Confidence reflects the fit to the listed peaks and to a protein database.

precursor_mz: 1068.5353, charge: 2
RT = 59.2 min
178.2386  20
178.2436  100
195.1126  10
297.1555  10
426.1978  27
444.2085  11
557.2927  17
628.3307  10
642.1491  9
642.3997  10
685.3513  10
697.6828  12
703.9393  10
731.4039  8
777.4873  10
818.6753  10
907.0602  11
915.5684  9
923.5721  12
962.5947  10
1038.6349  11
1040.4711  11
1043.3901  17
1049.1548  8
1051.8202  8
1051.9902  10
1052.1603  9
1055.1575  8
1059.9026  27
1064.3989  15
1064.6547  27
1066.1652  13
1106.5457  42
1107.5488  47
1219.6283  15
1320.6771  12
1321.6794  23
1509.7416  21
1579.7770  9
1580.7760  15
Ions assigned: 297.1555 is b3-H2O, 426.1978 is b4-H2O, 444.2085 is b4, 557.2927 is b5, 628.3307 is b6, 685.3513 is b7, 731.4039 is y6, 1106.5457 is y9, 1107.5488 is y9 13C, 1219.6283 is y10, 1320.6771 is y11, 1579.7770 is y14, 1580.7760 is y14 13C
Interpretation: [Carbamyl]-ALSEIAGMTLPYDTLDQVR
How sure: 40%
Other possibilities: anything else 60%
Precursor neutral mass: 2135.056 Da

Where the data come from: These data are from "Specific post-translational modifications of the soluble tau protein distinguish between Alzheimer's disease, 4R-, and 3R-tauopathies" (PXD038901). The biological material was derived from Homo sapiens. Sample details: material: post mortem brain cortex. The digesting enzyme was trypsin. Peptides were fragmented with HCD and the spectra were recorded on Orbitrap Fusion Lumos.